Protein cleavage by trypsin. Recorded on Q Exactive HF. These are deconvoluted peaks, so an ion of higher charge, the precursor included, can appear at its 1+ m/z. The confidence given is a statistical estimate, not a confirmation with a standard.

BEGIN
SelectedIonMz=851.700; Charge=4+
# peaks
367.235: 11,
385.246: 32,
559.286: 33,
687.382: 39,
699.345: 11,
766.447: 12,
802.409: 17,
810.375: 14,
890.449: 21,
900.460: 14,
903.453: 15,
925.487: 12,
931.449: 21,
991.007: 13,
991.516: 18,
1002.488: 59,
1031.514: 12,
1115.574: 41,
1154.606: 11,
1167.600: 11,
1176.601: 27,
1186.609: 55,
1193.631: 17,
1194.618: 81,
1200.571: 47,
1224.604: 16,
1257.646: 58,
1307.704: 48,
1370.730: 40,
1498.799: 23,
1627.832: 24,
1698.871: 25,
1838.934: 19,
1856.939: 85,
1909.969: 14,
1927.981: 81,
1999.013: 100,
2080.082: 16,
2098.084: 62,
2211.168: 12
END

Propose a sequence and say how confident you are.
LGLTPANVNGAGQIVAAGTAEQLAALAEDKPEGTR
Confidence: 0.99

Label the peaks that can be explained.
y5+: 559.286
y6+: 687.382
y7+: 802.409
y8+: 931.449
y9+: 1002.488
y10+: 1115.574
y11+: 1186.609
y12+: 1257.646
y13+: 1370.730
y14+: 1498.799
y15+: 1627.832
y16+: 1698.871
y17++: 900.460
y18+: 1856.939
y19+: 1927.981
y20+: 1999.013
y21+: 2098.084
y22+: 2211.168
b4+: 385.246
b8+: 766.447
b13+: 1193.631
y18-H2O+: 1838.934
y19-H2O+: 1909.969
y20-H2O++: 991.007
y21-H2O+: 2080.082
b4-H2O+: 367.235
b11-NH3+: 991.516
b13-NH3+: 1176.601

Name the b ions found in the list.
b4, b8 and b13.

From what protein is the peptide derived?
[acyl-carrier-protein] S-malonyltransferase (fabD, A0ABY3Z7P4), residues 150 to 184.

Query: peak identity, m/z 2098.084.
The peak at m/z 2098.084 is y21+: the last 21 residues (VAAGTAEQLAALAEDKPEGTR), charge 1+.